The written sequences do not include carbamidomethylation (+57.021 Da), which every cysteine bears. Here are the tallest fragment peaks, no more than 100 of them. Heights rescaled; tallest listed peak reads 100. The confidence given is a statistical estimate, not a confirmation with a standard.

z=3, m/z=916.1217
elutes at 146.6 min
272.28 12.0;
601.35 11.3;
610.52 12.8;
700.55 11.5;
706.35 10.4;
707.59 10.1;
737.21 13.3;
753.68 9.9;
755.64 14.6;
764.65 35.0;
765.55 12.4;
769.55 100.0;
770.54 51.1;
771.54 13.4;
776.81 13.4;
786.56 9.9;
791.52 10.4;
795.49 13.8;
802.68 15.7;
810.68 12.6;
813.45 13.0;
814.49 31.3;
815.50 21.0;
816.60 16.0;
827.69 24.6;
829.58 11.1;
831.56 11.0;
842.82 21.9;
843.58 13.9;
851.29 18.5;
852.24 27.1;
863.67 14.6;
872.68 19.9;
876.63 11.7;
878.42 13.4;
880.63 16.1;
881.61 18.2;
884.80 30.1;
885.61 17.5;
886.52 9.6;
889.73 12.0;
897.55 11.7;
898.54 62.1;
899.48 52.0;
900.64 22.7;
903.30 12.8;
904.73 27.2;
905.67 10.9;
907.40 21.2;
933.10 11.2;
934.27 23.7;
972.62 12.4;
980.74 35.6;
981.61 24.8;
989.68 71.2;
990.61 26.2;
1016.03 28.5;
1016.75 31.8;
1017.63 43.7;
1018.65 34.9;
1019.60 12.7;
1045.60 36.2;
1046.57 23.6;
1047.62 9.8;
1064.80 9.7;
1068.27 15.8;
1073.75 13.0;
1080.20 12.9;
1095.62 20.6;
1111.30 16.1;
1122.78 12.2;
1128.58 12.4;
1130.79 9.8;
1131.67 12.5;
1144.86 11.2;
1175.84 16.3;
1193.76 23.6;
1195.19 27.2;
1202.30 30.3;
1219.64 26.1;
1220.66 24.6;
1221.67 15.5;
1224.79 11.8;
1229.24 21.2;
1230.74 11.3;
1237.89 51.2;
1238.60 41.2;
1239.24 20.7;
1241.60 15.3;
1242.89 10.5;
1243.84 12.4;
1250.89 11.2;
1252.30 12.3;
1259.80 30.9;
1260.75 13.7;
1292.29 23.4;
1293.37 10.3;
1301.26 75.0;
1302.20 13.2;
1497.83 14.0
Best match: no peptide assigned
Precursor neutral mass: 2745.343 Da

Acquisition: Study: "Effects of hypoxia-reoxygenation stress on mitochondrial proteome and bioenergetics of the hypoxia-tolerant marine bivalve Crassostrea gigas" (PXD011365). Taxonomy: Magallana gigas. Recorded for this sample: material: gill mitochondria; extract: phosphoprotein-enriched mitochondrial proteins. Digested with trypsin. Fragmented by CID. Expect fragment mass errors of up to 0.5 m/z.